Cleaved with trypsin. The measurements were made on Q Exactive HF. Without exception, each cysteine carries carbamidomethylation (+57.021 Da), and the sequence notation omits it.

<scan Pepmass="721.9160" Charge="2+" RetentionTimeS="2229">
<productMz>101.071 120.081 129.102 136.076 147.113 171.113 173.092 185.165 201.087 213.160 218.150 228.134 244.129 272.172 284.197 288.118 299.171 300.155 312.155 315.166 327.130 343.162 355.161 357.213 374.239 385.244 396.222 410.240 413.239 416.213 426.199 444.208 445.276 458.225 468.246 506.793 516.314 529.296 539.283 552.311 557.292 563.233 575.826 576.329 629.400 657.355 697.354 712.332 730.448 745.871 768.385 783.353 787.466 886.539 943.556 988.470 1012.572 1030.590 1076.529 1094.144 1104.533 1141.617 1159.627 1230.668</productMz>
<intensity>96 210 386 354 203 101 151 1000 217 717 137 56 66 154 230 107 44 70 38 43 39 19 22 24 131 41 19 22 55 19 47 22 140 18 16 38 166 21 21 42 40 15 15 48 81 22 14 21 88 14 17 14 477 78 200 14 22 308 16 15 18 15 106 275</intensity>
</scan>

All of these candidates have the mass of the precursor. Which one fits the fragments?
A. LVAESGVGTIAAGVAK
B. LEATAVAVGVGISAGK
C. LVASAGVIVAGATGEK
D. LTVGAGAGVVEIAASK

Answer: A
Matched b and y ion counts: 17 for A, 2 for B, 5 for C and 1 for D.

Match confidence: firm
Assigned peaks: {"y1-H2O": 129.10, "y1": 147.11, "internal-VA": 171.11, "internal-AE-CO": 173.09, "a2": 185.17, "internal-AE": 201.09, "b2": 213.16, "y2": 218.15, "internal-AGV": 228.13, "internal-SGV": 244.13, "b3": 284.20, "internal-AES": 288.12, "internal-AAGV": 299.17, "internal-VAE": 300.16, "internal-GVGT": 315.17, "y4-NH3": 357.21, "y4": 374.24, "a4": 385.24, "b4": 413.24, "y5": 445.28, "y12-H2O++": 506.79, "y6": 516.31, "a6": 529.30, "b6-H2O": 539.28, "b6": 557.29, "y7": 629.40, "y8": 730.45, "y9": 787.47, "y10": 886.54, "y11": 943.56, "y12-H2O": 1012.57, "y12": 1030.59, "y13-H2O": 1141.62, "y13": 1159.63, "y14": 1230.67}